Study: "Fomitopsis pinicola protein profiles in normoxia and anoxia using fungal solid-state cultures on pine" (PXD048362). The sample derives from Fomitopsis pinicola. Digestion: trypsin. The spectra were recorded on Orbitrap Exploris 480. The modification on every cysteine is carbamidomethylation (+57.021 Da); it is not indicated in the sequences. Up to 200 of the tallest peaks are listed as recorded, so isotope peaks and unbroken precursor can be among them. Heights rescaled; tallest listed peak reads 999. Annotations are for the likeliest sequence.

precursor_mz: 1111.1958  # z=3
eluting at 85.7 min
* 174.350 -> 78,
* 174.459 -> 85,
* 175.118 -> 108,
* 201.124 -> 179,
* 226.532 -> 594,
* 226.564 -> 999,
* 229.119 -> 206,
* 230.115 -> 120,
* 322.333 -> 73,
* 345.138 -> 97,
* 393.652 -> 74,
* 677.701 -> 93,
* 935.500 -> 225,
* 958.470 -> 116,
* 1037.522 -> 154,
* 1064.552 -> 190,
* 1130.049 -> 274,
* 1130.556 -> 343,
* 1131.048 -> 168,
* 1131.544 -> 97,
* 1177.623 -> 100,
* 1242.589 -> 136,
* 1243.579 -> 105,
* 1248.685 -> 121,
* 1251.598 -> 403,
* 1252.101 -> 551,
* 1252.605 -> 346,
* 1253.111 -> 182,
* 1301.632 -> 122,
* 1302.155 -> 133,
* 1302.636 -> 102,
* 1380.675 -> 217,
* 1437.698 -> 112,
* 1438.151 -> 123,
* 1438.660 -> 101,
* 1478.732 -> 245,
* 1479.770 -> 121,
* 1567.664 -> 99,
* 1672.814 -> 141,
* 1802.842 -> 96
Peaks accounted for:
  175.118 y1 +R
  935.500 y8
  1064.552 y9 +E
  1177.623 y10 +I
  1248.685 y11 +A
  1478.732 y13 +TE
  1672.814 y15 +GH
  1130.049 y21++
  1251.598 y23++ +GW
  1437.698 y27++
  229.119 b2 +VE
  1242.589 y23-H2O++
  201.124 a2
  345.138 internal-TQD
  1130.556 y21++ isotope
  1131.048 y21++ 2nd isotope
  1131.544 y21++ 3rd isotope
  1252.101 y23++ isotope
  1252.605 y23++ 2nd isotope
  1253.111 y23++ 3rd isotope
Ranking:
1) VETQDGTVGWGEGTLEGHTEAIEGAYQDIIR [probable]
Monoisotopic mass: 3330.5640 Da; Share of listed intensity explained: 54%; Backbone bonds with an ion: 11 of 30; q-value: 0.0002; Source protein: Mandelate racemase/muconate lactonizing enzyme C-terminal domain-containing protein (FOMPIDRAFT_156081, S8EAV9); Precursor neutral mass: 3330.566 Da; Residues whose order the peaks leave open: V1-E2, T3-Q4, D5-V8, G9-W10, G11-E16, G17-H18, T19-E20, G24-I30